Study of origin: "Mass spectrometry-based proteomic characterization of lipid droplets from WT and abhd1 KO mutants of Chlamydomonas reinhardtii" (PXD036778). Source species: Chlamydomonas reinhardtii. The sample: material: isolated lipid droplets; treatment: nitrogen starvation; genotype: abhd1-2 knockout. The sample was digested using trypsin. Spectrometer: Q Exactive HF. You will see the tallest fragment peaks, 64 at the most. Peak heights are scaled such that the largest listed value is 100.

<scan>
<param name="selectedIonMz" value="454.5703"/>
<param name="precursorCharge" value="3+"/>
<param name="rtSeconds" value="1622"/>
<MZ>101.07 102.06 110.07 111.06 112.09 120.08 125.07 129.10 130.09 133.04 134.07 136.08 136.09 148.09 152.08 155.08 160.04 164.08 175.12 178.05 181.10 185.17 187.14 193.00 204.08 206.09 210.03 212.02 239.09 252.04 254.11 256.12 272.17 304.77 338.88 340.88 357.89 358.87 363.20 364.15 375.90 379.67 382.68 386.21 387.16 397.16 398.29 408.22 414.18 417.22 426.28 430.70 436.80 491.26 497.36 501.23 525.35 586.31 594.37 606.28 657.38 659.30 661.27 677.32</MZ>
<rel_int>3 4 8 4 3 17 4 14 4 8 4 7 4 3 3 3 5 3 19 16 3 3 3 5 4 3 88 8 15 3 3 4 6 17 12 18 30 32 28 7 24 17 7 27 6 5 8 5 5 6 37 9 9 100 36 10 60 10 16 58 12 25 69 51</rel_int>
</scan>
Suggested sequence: GRVLVC(cam)ADGATSR (99%)
Mods: carbamidomethylation on C6 | Formula: C54H96N20O19S | Calculated monoisotopic mass: 1360.6881 Da | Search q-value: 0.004 | Protein: FAD-binding domain-containing protein (CHLRE_16g690431v5, A8JAG1) | Neutral mass: 1360.689 Da | Stretches of unproven order: G1-L4, G9-A10, T11-S12
Ion assignments: y1 (175.12); y3 (363.20); y5 (491.26); y6 (606.28); y7 (677.32); b4 (426.28); b5 (525.35); y7-H2O (659.30); a4 (398.29); a5 (497.36); imm(R-NH3) (112.09); imm(C(cam)) (133.04)